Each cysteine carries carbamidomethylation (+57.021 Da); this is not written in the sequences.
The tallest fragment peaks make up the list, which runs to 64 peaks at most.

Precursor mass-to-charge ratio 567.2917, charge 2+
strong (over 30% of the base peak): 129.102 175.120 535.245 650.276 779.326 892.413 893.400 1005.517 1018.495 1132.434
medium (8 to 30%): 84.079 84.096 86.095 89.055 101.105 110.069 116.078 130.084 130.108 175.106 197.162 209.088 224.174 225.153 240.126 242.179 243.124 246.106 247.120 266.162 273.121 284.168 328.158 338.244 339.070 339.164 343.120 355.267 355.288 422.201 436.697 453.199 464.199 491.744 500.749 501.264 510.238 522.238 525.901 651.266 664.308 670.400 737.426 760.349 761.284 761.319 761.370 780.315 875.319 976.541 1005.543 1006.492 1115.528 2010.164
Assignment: KLLEDASSDR
Reliability: very high, 99%
Could also be: n/a
Molecular formula: C46H80N14O19; Theoretical neutral mass: 1132.5724 Da; Precursor mass error: -3.1 ppm; Matched intensity: 40%; Cleavages seen: 7 of 9; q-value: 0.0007; Source protein: ATP synthase epsilon chain (atpC, P56084); Observed mass: 1132.569 Da
Peak annotations: 892.413 [y8], 779.326 [y7], 1005.517 [y9], 535.245 [y5], 650.276 [y6], 175.120 [y1], 761.319 [y7-H2O], 84.079 [imm(K-NH3)], 86.095 [imm(L/I)], 224.174 [b2-H2O], 273.121 [y2-NH3], 355.267 [b3], 464.199 [y4], 670.400 [b6], 101.105 [a1], 225.153 [b2-NH3], 242.179 [b2], 246.106 [internal ASS], 338.244 [b3-NH3]

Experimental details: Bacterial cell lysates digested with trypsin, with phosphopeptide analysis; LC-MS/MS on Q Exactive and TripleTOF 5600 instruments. Digestion of the proteins employed trypsin.